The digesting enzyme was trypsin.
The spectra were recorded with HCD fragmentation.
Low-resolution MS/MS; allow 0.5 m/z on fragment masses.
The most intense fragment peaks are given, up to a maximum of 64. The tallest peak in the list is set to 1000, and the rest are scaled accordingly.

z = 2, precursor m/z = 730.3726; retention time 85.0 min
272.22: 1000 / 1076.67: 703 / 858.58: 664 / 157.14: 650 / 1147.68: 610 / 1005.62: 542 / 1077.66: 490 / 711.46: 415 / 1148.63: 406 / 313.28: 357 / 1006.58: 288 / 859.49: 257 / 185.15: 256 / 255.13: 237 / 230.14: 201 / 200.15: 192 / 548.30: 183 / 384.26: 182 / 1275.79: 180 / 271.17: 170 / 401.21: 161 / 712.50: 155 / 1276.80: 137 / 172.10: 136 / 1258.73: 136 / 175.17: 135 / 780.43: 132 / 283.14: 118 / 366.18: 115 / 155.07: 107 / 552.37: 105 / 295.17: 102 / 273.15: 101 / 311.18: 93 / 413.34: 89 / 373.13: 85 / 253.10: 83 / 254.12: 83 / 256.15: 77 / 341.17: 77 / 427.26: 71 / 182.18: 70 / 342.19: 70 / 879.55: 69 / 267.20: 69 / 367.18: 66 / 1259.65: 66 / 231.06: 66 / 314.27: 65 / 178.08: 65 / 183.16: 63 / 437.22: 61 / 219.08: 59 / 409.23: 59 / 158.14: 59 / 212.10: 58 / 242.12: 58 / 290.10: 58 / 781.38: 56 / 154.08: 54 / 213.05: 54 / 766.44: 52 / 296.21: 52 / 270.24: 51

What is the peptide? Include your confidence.
AIQAAFFYFEPR
Chance of being right: 99%

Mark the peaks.
a_2 157.14
y_1 175.17
b_2 185.15
y_2-NH3 255.13
y_2 272.22
b_3-H2O 295.17
b_3 313.28
b_4-H2O 366.18
b_4 384.26
y_3 401.21
a_5 427.26
b_5-H2O 437.22
y_4 548.30
y_5 711.46
y_5 13C 712.50
y_6 858.58
y_6 13C 859.49
y_7 1005.62
y_7 13C 1006.58
y_8 1076.67
y_8 13C 1077.66
y_9 1147.68
y_9 13C 1148.63
y_10-NH3 1258.73
y_10-NH3 13C 1259.65
y_10 1275.79
y_10 13C 1276.80

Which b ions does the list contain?
b2, b3 and b4.

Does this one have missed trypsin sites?
No missed sites.